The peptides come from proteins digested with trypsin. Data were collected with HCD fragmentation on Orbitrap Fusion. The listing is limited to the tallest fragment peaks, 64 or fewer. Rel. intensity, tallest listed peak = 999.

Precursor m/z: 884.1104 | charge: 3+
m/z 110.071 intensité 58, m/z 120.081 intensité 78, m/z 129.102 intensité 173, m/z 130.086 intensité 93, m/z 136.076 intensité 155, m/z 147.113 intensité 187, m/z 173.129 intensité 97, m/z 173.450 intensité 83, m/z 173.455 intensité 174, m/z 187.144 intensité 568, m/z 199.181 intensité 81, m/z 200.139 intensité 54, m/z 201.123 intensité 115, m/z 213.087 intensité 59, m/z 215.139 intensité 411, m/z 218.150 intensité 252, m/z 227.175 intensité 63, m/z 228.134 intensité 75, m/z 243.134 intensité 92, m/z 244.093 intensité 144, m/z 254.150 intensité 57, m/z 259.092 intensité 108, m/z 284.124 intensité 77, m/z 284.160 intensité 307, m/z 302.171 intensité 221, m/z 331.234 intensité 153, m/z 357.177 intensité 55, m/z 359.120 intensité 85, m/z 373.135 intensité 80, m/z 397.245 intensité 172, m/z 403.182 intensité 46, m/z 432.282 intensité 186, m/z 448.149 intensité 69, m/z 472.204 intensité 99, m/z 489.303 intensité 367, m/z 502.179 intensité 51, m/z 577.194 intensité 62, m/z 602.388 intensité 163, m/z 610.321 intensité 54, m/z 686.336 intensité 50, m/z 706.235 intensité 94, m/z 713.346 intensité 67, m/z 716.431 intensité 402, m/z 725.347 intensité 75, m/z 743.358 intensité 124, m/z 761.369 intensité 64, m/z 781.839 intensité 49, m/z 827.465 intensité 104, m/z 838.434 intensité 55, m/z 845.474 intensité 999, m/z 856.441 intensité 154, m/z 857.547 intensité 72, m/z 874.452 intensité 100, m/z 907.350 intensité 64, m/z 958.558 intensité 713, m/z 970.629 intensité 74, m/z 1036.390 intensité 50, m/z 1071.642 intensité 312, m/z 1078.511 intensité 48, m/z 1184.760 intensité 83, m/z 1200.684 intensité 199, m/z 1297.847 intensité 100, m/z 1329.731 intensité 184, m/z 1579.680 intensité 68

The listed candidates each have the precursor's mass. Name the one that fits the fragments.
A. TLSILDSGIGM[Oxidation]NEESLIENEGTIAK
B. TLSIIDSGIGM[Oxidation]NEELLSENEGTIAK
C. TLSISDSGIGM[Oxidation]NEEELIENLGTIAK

Choose C, TLSISDSGIGM[Oxidation]NEEELIENLGTIAK. The number of matched b and y ions is 7 for A, 7 for B and 18 for C.

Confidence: 99%
Labelled peaks: 845.47 [y8+]; 958.56 [y9+]; 187.14 [a2+]; 215.14 [b2+]; 716.43 [y7+]; 489.30 [y5+]; 1071.64 [y10+]; 284.16 [b3-H2O+]; 218.15 [y2+]; 302.17 [b3+]; 1200.68 [y11+]; 147.11 [y1+]; 432.28 [y4+]; 1329.73 [y12+]; 129.10 [y1-H2O+]; 397.25 [b4-H2O+]; 602.39 [y6+]; 856.44 [b9-H2O+]; 331.23 [y3+]; 244.09 [internal-NE]; 743.36 [b8-H2O+]; 201.12 [y2-NH3+]; 259.09 [internal-EE]; 827.47 [y8-H2O+]; 874.45 [b9+]; 130.09 [y1-NH3+]; 243.13 [internal-EL]; 199.18 [internal-LI-CO]; 373.14 [internal-NEE]; 228.13 [internal-NL]; 448.15 [internal-GM[Oxidation]NE]; 1579.68 [b15+]; 761.37 [b8+]; 227.18 [internal-LI]; 357.18 [internal-IEN]; 200.14 [y2-H2O+]; 502.18 [internal-NEEE]; 686.34 [b7-H2O+]; 1078.51 [b11+]; 403.18 [internal-SISD]